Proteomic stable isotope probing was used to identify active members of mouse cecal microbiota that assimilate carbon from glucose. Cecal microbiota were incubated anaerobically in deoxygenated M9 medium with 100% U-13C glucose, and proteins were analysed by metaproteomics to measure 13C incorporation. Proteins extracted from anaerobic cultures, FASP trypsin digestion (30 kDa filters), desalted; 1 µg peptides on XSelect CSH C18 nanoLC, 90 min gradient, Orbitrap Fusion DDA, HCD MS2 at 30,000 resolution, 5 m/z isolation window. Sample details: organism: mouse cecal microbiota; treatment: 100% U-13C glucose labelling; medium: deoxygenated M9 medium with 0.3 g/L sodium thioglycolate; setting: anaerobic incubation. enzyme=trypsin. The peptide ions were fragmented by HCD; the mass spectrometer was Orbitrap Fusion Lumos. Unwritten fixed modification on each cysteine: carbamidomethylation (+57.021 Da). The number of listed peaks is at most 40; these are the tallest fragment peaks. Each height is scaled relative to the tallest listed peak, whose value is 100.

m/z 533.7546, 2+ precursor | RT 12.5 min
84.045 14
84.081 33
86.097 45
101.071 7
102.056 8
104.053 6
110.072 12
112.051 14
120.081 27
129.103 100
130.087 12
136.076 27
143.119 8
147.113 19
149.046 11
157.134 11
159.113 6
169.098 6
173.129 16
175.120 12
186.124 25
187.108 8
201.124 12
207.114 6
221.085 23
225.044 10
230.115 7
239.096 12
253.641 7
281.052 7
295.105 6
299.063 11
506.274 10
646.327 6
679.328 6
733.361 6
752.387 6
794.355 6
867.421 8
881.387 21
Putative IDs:
#1 GKSDMEIMR	confident
Modifications: none | Molecular formula: C42H75N13O15S2 | Calculated monoisotopic mass: 1065.4947 Da | Precursor error: -0.1 ppm | Bonds covered: 4 of 8 | Precursor neutral mass: 1065.495 Da
Ion assignments:
84.045 14 E-H2O immonium
84.081 33 K-NH3 immonium
86.097 45 L/I immonium
101.071 7 unknown
102.056 8 E immonium
104.053 6 M immonium
110.072 12 unknown
112.051 14 unknown
120.081 27 unknown
129.103 100 unknown
130.087 12 unknown
136.076 27 unknown
143.119 8 unknown
147.113 19 unknown
149.046 11 unknown
157.134 11 unknown
159.113 6 unknown
169.098 6 b2-NH3
173.129 16 unknown
175.120 12 y1
186.124 25 b2
187.108 8 unknown
201.124 12 unknown
207.114 6 unknown
221.085 23 unknown
225.044 10 unknown
230.115 7 unknown
239.096 12 unknown
253.641 7 unknown
281.052 7 unknown
295.105 6 unknown
299.063 11 unknown
506.274 10 unknown
646.327 6 unknown
679.328 6 y5
733.361 6 unknown
752.387 6 unknown
794.355 6 y6
867.421 8 unknown
881.387 21 y7